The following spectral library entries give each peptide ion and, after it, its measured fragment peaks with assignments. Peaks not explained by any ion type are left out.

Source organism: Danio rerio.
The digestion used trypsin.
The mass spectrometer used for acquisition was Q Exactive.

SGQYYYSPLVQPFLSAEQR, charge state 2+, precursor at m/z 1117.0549
175.12 19 y1
183.15 5 int. PL-CO
211.14 7 int. PL
251.10 6 int. YS
255.11 6 b3-H2O
273.12 28 b3
292.13 6 int. QY
303.18 14 y2
310.21 6 int. PLV
349.15 6 int. GQY
408.19 11 a4
436.18 17 b4
503.26 7 y4
571.25 5 a5
590.29 15 y5
599.25 6 b5
947.50 72 y8
1057.54 10 y9-H2O
1058.52 14 y9-NH3
1075.56 49 y9
1174.62 25 y10
1384.76 100 y12
1471.79 73 y13
1634.86 48 y14
1797.91 12 y15
1798.92 17 y15 iso1
Assignment confidence: 99%

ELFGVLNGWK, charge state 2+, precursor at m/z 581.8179
84.04 18 imm(E-H2O)
84.08 14 imm(K-NH3)
86.10 94 imm(L/I)
87.06 7 imm(N)
102.06 13 a1
120.08 100 imm(F)
129.10 20 y1-H2O
130.09 9 y1-NH3
147.11 16 y1
157.10 2 int. GV
159.09 8 imm(W)
177.10 3 int. FG-CO
200.14 3 int. LN-CO
205.10 6 int. FG
215.14 49 a2
225.12 8 b2-H2O
228.13 6 int. LN
233.16 8 int. LF-CO
243.13 14 b2
261.16 4 int. LF
285.16 4 int. LNG
304.16 5 int. FGV
333.19 5 y2
372.19 9 b3-H2O
390.21 11 y3
429.21 7 b4-H2O
487.23 4 y4-NH3
504.26 14 y4
617.34 23 y5
716.41 8 y6
903.47 3 y8-NH3
920.50 15 y8
Assignment confidence: 99%

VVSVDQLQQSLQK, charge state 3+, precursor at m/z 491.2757
129.10 91 y1-H2O
130.09 63 y1-NH3
147.11 100 y1
171.15 96 a2
199.14 44 b2
257.16 14 y2-H2O
258.14 33 y2-NH3
268.17 18 b3-H2O
275.17 14 y2
286.18 14 b3
302.13 12 int. SVD
343.16 16 int. VDQ
430.19 12 int. SVDQ
475.29 36 y4
500.27 14 b5
585.33 15 y5-H2O
586.32 24 y5-NH3
603.35 44 y5
713.39 13 y6-H2O
714.38 36 y6-NH3
731.40 34 y6
844.48 15 y7
1087.56 13 y9
Assignment confidence: 99%